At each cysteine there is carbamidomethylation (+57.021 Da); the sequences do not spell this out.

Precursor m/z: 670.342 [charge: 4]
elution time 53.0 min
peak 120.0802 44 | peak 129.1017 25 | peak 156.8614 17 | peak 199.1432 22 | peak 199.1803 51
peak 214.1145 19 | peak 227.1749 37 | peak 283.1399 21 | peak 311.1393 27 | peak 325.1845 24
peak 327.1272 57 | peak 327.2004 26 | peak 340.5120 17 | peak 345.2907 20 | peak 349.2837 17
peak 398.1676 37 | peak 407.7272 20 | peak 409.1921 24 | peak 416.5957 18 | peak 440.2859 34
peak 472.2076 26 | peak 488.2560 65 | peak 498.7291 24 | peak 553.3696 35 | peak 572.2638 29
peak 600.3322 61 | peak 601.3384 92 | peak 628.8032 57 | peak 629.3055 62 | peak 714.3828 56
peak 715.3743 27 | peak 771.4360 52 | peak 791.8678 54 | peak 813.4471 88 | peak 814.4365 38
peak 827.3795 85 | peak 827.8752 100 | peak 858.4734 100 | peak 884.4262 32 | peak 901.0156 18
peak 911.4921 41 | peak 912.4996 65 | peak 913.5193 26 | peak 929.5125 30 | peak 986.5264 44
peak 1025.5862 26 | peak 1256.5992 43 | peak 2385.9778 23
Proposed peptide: DHRYPPETFLPNDALVVNPLNEK (90%)
Modified residues: none
Molecular formula: C121H184N32O37
Calculated monoisotopic mass: 2677.3500 Da
Cleavages seen: 10 of 22
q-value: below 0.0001
Neutral mass: 2677.339 Da
Residues whose order the peaks leave open: D1-R3, P5-T8, F9-L10, P11-D13, P19-K23
Fragment matches:
peak 120.0802 44 "immonium F" | peak 129.1017 25 "y1-H2O+" | peak 156.8614 17 "unknown" | peak 199.1432 22 "unknown" | peak 199.1803 51 "unknown"
peak 214.1145 19 "unknown" | peak 227.1749 37 "unknown" | peak 283.1399 21 "unknown" | peak 311.1393 27 "unknown" | peak 325.1845 24 "int(LPN)"
peak 327.1272 57 "int(PND)" | peak 327.2004 26 "unknown" | peak 340.5120 17 "unknown" | peak 345.2907 20 "unknown" | peak 349.2837 17 "unknown"
peak 398.1676 37 "int(PNDA)" | peak 407.7272 20 "unknown" | peak 409.1921 24 "b3+" | peak 416.5957 18 "unknown" | peak 440.2859 34 "unknown"
peak 472.2076 26 "unknown" | peak 488.2560 65 "unknown" | peak 498.7291 24 "b8++" | peak 553.3696 35 "unknown" | peak 572.2638 29 "b4+"
peak 600.3322 61 "y5+" | peak 601.3384 92 "unknown" | peak 628.8032 57 "b10++" | peak 629.3055 62 "b10++ isotope" | peak 714.3828 56 "y6+"
peak 715.3743 27 "unknown" | peak 771.4360 52 "unknown" | peak 791.8678 54 "b13++" | peak 813.4471 88 "y7+" | peak 814.4365 38 "unknown"
peak 827.3795 85 "b14++" | peak 827.8752 100 "b14++ isotope" | peak 858.4734 100 "unknown" | peak 884.4262 32 "unknown" | peak 901.0156 18 "unknown"
peak 911.4921 41 "unknown" | peak 912.4996 65 "y8+" | peak 913.5193 26 "unknown" | peak 929.5125 30 "unknown" | peak 986.5264 44 "unknown"
peak 1025.5862 26 "y9+" | peak 1256.5992 43 "b10+" | peak 2385.9778 23 "unknown"

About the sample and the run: Source species: Caenorhabditis elegans. Recorded for this sample: material: embryos; treatment: heat stress (26 °C); extract: GFP-Trap immunoprecipitation. Digestion enzyme: trypsin. Acquisition details: instrument Orbitrap Exploris 480, fragmentation HCD.